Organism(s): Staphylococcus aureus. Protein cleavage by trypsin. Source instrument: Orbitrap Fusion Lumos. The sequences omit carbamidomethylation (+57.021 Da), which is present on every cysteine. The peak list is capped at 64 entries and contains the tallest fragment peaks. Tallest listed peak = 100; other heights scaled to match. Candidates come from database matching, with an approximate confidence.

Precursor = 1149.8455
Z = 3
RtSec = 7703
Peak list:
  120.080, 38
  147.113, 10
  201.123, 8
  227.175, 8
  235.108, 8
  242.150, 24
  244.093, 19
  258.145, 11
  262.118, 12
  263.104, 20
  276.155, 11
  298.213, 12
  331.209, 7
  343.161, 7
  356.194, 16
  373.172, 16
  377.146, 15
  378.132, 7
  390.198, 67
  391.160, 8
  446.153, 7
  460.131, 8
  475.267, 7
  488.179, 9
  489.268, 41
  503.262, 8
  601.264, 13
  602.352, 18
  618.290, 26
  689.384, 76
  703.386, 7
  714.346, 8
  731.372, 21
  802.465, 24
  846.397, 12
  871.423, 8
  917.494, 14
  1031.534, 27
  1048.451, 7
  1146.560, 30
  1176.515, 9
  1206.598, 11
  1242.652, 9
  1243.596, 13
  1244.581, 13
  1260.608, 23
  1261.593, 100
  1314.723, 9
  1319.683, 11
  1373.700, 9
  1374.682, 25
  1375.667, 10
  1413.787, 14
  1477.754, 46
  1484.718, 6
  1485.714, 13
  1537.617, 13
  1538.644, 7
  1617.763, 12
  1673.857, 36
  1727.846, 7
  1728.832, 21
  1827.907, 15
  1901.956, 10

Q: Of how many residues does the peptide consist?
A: The peptide is 29 residues long.

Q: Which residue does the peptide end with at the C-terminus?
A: K, that is, lysine.

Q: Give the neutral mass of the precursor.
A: Applying (m/z − 1.00728) × 3 yields 3446.515 Da.

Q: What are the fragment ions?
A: 120.080 (imm F), 147.113 (y(1)), 201.123 (internal IS), 235.108 (internal FD-CO), 242.150 (b(2)), 244.093 (internal DQ), 258.145 (y(2)-H2O), 262.118 (internal NF), 263.104 (internal FD), 276.155 (y(2)), 343.161 (internal LND), 356.194 (b(3)), 373.172 (y(3)-NH3), 377.146 (internal NFD), 378.132 (internal DDF), 390.198 (y(3)), 391.160 (internal FDQ), 446.153 (internal DSDQ), 475.267 (a(4)), 489.268 (y(4)), 503.262 (b(4)), 601.264 (b(5)-NH3), 602.352 (y(5)), 618.290 (b(5)), 689.384 (y(6)), 714.346 (b(6)-NH3), 731.372 (b(6)), 802.465 (y(7)), 846.397 (b(7)), 917.494 (y(8)), 1031.534 (y(9)), 1048.451 (b(9)), 1146.560 (y(10)), 1176.515 (b(10)), 1260.608 (y(11)), 1373.700 (y(12)), 1484.718 (y(13)-NH3), 1537.617 (b(13))

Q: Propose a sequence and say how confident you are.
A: LQNFDIDSDQMDDFFDQLNDNDISLVNEK
ID confidence: 99%

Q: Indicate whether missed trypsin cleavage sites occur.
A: None.

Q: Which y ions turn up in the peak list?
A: y1, y2, y3, y4, y5, y6, y7, y8, y9, y10, y11 and y12.